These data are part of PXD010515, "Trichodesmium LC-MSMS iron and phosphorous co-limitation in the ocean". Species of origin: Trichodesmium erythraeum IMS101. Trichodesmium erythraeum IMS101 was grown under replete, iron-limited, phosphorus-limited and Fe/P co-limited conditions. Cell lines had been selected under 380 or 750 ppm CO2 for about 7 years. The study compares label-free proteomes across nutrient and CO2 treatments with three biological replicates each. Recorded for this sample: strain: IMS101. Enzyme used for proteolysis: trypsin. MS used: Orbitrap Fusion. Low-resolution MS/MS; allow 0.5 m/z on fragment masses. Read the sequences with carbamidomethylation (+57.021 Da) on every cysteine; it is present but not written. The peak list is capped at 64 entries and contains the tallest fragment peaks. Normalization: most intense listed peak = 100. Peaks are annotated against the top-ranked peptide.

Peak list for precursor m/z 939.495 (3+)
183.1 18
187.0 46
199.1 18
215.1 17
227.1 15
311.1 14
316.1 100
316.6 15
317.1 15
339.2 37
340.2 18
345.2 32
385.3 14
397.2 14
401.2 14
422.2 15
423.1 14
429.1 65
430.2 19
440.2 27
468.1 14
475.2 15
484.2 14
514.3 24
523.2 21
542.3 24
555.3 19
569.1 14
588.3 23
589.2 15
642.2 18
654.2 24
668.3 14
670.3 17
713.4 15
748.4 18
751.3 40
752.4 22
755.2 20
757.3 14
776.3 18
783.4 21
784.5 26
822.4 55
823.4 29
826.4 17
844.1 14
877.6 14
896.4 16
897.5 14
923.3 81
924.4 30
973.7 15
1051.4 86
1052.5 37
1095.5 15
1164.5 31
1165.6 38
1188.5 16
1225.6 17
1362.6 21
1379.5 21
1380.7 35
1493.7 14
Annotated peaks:
  187.0 b2
  316.1 b3
  345.2 y3
  401.2 a4
  429.1 b4
  430.2 b4 isotope
  514.3 a5
  542.3 b5
  588.3 y5
  751.3 y6
  822.4 y7
  823.4 y7 isotope
  923.3 y8
  924.4 y8 isotope
  1051.4 y9
  1052.5 y9 isotope
  1164.5 y10
  1362.6 y12-NH3
  1380.7 y24++
Putative IDs:
* GEEIIPLQTTELISQLQTAYNEGIR | high
Modified residues: none | Elemental formula: C123H202N32O43 | Monoisotopic mass: 2815.4604 Da | Bonds covered: 12 of 24 | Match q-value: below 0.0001 | Protein's organism: Trichodesmium erythraeum